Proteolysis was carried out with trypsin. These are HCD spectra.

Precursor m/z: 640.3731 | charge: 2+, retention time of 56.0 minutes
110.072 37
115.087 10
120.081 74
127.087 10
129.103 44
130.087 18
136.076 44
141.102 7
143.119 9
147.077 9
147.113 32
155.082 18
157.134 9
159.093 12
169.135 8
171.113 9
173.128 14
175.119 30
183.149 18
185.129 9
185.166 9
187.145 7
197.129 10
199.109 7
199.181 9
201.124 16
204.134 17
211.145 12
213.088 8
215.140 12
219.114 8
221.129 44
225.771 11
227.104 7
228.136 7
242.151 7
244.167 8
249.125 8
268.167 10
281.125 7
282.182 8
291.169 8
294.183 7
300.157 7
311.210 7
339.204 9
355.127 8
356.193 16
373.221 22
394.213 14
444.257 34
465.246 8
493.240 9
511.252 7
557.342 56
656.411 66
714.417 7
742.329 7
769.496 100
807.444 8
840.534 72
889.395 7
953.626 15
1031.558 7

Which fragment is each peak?
175.119 y1; 373.221 y3; 444.257 y4; 557.342 y5; 656.411 y6; 769.496 y7; 840.534 y8; 953.626 y9; 511.252 b6; 356.193 y3-17; 493.240 b6-18; 268.167 int. GPL; 282.182 int. PLA; 339.204 int. GPLA

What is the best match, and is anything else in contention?
GDGPLALVLAPTR
Estimated confidence: near certain

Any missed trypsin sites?
No missed sites.

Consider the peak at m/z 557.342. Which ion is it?
That peak, m/z 557.342, is y5: the last 5 residues (LAPTR), charge 1+.

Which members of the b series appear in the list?
b6.